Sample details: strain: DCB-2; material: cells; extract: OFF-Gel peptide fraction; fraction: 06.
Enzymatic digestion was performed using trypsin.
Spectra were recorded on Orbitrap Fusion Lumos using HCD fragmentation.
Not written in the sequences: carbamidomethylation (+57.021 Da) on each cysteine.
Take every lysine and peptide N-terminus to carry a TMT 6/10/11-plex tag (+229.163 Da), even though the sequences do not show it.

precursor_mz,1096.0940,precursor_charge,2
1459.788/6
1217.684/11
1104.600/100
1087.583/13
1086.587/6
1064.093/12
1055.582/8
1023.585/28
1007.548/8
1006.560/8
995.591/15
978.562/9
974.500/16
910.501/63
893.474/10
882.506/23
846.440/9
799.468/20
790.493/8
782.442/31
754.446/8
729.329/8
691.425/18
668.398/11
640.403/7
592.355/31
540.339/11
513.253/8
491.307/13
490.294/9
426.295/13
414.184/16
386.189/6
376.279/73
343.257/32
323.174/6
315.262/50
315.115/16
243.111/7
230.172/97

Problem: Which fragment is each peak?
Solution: 230.172 -> intact tag | 243.111 -> internal NQ | 315.115 -> internal PGC | 315.262 -> a1 | 343.257 -> b1 | 376.279 -> y1 | 414.184 -> internal PGCV | 426.295 -> b2-CH4SO | 490.294 -> b2 | 491.307 -> y2 | 513.253 -> internal PGCVV | 540.339 -> b3-CH4SO | 592.355 -> y3 | 668.398 -> b4-CH4SO | 691.425 -> y4 | 782.442 -> b5-CH4SO | 790.493 -> y5 | 846.440 -> b5 | 910.501 -> b6-CH4SO | 974.500 -> b6 | 1007.548 -> y7 | 1023.585 -> b7-CH4SO | 1064.093 -> prec-CH4SO²⁺ | 1086.587 -> y8-H2O | 1087.583 -> b7 | 1104.600 -> y8 | 1217.684 -> y9 | 1459.788 -> y11

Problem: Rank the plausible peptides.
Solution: IM[Oxidation]NQNQLPGCVVTDK
Confidence in the match: 99%

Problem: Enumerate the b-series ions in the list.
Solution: b1, b2, b5, b6 and b7.